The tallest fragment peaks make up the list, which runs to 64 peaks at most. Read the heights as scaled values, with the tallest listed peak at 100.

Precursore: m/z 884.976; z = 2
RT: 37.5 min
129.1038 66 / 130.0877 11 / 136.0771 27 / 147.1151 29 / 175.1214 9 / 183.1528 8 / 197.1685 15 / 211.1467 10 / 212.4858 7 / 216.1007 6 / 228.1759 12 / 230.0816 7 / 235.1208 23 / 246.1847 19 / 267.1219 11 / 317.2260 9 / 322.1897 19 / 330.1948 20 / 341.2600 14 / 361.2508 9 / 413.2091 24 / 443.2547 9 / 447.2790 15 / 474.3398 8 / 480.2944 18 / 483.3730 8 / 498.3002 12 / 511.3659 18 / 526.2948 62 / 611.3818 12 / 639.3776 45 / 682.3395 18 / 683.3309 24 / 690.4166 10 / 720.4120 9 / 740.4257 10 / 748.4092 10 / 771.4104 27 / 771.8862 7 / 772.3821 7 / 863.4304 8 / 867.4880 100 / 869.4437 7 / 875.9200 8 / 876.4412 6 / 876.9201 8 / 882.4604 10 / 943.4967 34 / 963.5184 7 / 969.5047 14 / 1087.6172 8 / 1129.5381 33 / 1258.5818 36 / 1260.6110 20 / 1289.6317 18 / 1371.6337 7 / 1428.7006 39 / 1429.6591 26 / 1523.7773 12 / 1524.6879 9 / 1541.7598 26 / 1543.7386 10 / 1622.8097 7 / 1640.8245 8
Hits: {"KVIGIEC[Carbamidomethyl]SSISDYAVK": "99%"}
Modifications: carbamidomethylation on C7 | Calculated monoisotopic mass: 1767.9077 Da | Matched intensity: 42% | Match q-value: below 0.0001 | Protein: Protein arginine N-methyltransferase 1 (PRMT1, Q99873) | Protein positions: 113-128 | Species: Homo sapiens | Neutral mass: 1767.937 Da
Fragment annotation: y1-18 at 129.1038, y1-17 at 130.0877, imm(Y) at 136.0771, y1 at 147.1151, b2-17 at 211.1467, b2 at 228.1759, y2 at 246.1847, y3 at 317.2260, b3 at 341.2600, y4 at 480.2944, a5 at 483.3730, b5 at 511.3659, y6 at 682.3395, b8-18 at 869.4437, precursor-17^2 at 876.4412, y8 at 882.4604, y9 at 969.5047, y10 at 1129.5381, y11 at 1258.5818, b12 at 1289.6317, y12 at 1371.6337, y13 at 1428.7006, b14 at 1523.7773, y14 at 1541.7598, b15 at 1622.8097, y15 at 1640.8245

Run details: Taxonomy: Homo sapiens. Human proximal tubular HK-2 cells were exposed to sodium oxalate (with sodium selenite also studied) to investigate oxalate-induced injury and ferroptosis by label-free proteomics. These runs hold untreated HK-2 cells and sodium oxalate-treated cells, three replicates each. Recorded for this sample: strain: HK-2; material: cells; treatment: sodium oxalate. The proteins had been digested by trypsin. Fragment spectra were generated by HCD and measured on Q Exactive.